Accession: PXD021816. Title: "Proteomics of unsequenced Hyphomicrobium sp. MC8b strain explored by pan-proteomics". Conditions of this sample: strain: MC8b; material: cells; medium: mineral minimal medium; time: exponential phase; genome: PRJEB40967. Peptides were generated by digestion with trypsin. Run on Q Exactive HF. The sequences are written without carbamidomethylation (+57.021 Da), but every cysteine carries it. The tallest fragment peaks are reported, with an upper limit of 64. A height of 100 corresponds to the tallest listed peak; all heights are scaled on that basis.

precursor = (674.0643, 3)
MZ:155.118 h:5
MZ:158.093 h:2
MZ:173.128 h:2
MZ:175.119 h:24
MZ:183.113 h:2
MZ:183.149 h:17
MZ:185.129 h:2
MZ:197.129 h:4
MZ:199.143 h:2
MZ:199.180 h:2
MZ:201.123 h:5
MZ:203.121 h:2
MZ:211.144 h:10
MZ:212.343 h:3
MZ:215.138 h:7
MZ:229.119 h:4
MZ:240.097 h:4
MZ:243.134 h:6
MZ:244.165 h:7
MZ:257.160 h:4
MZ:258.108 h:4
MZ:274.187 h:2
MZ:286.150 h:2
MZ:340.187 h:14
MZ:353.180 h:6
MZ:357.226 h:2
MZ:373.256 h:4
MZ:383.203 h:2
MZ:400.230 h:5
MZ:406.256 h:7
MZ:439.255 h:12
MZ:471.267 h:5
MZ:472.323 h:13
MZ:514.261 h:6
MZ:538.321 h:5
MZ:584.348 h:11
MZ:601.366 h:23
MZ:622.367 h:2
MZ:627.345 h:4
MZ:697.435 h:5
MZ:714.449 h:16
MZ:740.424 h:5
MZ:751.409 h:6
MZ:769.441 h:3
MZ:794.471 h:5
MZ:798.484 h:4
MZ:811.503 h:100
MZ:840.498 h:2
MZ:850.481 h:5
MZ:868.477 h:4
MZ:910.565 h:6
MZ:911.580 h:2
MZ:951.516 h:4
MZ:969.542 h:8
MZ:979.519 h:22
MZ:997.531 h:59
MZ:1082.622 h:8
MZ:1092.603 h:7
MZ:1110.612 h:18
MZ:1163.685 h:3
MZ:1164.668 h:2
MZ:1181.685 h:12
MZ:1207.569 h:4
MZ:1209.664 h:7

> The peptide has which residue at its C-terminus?
The residue is arginine (R).

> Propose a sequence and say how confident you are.
EQLIREVEIVPLEVVVR (prob. 99%)

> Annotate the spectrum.
158.093 is y1-NH3+, 175.119 is y1+, 183.149 is PL-CO internal, 197.129 is VP internal, 199.143 is VV internal, 201.123 is EV-CO internal, 211.144 is PL internal, 215.138 is EI-CO internal, 229.119 is EV internal, 240.097 is b2-H2O+, 243.134 is EI internal, 257.160 is y2-NH3+, 258.108 is b2+, 274.187 is y2+, 286.150 is RE internal, 340.187 is PLE internal, 353.180 is b3-H2O+, 373.256 is y3+, 406.256 is y7++, 439.255 is EIVP internal, 472.323 is y4+, 514.261 is REVE internal, 538.321 is PLEVV internal, 601.366 is y5+, 622.367 is b5-H2O+, 714.449 is y6+, 751.409 is b6-H2O+, 794.471 is y7-NH3+, 811.503 is y7+, 850.481 is b7-H2O+, 910.565 is y8+, 979.519 is b8-H2O+, 997.531 is b8+, 1082.622 is a9+, 1092.603 is b9-H2O+, 1110.612 is b9+

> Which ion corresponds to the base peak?
The ion y7+ accounts for m/z 811.503: the last 7 residues (PLEVVVR), charge 1+.

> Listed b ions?
b2, b8 and b9.

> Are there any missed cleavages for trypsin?
Missed cleavage count: 1; located after R5.

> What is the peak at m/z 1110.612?
Peak at m/z 1110.612, assigned b9+: the first 9 residues (EQLIREVEI), charge 1+.